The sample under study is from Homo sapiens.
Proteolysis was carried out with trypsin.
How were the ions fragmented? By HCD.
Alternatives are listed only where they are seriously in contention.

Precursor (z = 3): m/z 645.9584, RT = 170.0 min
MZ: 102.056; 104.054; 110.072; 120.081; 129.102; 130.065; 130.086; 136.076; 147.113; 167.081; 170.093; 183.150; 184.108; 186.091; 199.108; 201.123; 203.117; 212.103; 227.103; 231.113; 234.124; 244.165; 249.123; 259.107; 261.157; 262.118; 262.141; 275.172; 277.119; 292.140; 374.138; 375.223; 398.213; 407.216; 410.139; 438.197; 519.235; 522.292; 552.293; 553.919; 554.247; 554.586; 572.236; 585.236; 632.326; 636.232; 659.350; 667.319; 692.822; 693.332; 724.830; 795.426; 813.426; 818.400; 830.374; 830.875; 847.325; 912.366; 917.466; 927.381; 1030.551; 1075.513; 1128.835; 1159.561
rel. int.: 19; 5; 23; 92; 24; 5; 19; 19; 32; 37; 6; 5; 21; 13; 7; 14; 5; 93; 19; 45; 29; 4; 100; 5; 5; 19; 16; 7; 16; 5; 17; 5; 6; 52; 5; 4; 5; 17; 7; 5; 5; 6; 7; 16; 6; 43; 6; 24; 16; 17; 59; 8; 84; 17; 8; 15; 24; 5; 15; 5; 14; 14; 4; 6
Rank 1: EFPNPEM(ox)FDPGHFLDK
Probability: 99%
Also possible: none found
Modified residues: oxidation on M7
Error: +1.3 ppm
Matched intensity: 70%
Bond coverage: 9 of 15
Species: Homo sapiens
Labelled peaks: a1 = 102.06 | imm M = 104.05 | imm H = 110.07 | imm F = 120.08 | y1-18 = 129.10 | y1-17 = 130.09 | y1 = 147.11 | int(PN-28) = 184.11 | int(PE-28) = 199.11 | int(PN) = 212.10 | int(PE) = 227.10 | a2 = 249.12 | b2-18 = 259.11 | y2 = 262.14 | b2 = 277.12 | int(PGH) = 292.14 | int(PEM(ox)) = 374.14 | y3 = 375.22 | y7-18^2+ = 398.21 | y7^2+ = 407.22 | int(M(ox)FD) = 410.14 | int(PNPE) = 438.20 | y4 = 522.29 | int(PGHFL) = 552.29 | y14^3+ = 553.92 | int(PNPEM(ox)) = 585.24 | int(PEM(ox)FD) = 636.23 | y5 = 659.35 | int(PGHFLD) = 667.32 | y12^2+ = 724.83 | y7 = 813.43 | y14^2+ = 830.37 | y14^2+ isotope = 830.88 | y9 = 1075.51